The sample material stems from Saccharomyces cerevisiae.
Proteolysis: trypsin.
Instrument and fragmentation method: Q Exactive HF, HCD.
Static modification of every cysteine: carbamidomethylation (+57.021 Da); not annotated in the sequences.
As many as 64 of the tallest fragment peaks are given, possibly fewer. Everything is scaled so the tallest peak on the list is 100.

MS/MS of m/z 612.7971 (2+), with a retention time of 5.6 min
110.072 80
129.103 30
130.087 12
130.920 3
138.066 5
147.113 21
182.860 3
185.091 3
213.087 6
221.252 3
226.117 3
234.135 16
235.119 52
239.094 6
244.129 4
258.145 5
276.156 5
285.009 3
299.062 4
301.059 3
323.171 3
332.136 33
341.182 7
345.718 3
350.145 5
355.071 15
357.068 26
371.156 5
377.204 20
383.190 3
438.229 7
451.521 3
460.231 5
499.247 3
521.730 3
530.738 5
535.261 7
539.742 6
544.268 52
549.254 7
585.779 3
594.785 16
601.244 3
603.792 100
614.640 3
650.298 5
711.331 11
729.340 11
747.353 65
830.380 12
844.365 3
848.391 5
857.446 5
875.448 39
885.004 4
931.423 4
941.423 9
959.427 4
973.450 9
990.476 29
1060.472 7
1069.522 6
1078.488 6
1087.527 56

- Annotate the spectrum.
  603.792: precursor-H2O++, 110.072: immonium H, 747.353: y7+, 1087.527: y10+, 235.119: b2+, 544.268: y10++, 875.448: y8+, 332.136: b3-H2O+, 129.103: y1-H2O+, 990.476: y9+, 147.113: y1+, 377.204: y3+, 830.380: b8-H2O+, 130.087: y1-NH3+, 729.340: y7-H2O+, 973.450: y9-NH3+, 438.229: y8++, 341.182: PDK internal, 549.254: y5+, 1060.472: b10-H2O+, 535.261: y10-H2O++, 213.087: PD internal, 1078.488: b10+, 1069.522: y10-H2O+, 539.742: b10++, 258.145: y2-H2O+, 350.145: b3+, 371.156: PTGD internal, 530.738: b10-H2O++, 276.156: y2+, 848.391: b8+, 650.298: y6+, 460.231: b4-H2O+, 244.129: DK internal, 931.423: b9-H2O+, 601.244: PTGDTE internal, 185.091: PD-CO internal

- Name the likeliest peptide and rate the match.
  HPDKPTGDTEK - secure

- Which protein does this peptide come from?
  Protein SIS1 (SIS1, P25294), residues 34 to 44.

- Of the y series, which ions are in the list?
  y1, y2, y3, y5, y6, y7, y8, y9 and y10.